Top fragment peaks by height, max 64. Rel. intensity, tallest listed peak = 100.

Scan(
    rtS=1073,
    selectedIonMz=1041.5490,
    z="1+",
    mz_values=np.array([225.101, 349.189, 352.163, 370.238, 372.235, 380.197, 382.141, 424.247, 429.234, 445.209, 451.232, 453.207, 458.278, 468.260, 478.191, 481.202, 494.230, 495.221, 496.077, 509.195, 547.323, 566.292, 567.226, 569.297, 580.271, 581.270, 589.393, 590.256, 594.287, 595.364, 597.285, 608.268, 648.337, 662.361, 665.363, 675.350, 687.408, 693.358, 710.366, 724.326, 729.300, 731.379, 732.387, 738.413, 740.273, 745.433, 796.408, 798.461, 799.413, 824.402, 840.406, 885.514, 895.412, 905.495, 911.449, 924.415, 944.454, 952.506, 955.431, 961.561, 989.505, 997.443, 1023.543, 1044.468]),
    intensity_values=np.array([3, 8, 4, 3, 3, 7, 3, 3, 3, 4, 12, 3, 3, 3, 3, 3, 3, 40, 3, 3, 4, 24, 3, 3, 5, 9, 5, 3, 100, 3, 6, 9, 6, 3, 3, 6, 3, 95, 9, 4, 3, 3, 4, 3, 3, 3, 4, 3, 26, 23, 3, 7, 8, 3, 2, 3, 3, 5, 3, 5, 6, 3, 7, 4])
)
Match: IEHDVVMKA
Posterior probability: 99%
Modified residues: none; Elemental formula: C45H76N12O14S; Calculated monoisotopic mass: 1040.5325 Da; Intensity explained: 70%; Bonds covered: 7 of 8; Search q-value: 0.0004; Protein match: Leydig cell tumor 10 kDa protein homolog (C19orf53, Q9UNZ5); Location: 61-69; Protein's organism: Homo sapiens; Neutral mass: 1040.542 Da; Order taken from the database: I1-E2
Fragment ions:
349.19,y_3
352.16,int HDV
380.20,b_3
382.14,int EHD
445.21,int DVVM
451.23,int HDVV
458.28,int VVMK
481.20,int EHDV
495.22,b_4
547.32,y_5
566.29,a_5
594.29,b_5
662.36,y_6
665.36,a_6
675.35,b_6-H2O
693.36,b_6
796.41,a_7
799.41,y_7
824.40,b_7
911.45,y_8-NH3
952.51,b_8
1023.54,precursor-H2O

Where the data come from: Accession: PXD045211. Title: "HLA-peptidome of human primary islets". Sampled organism(s): Homo sapiens. Recorded for this sample: material: pancreatic islets; clinical group: non-diabetic donor; treatment: none (untreated); extract: HLA class I-bound peptides (W6/32 immunoprecipitation). The peptides were not produced by a protease digestion step. The spectra were recorded on timsTOF SCP.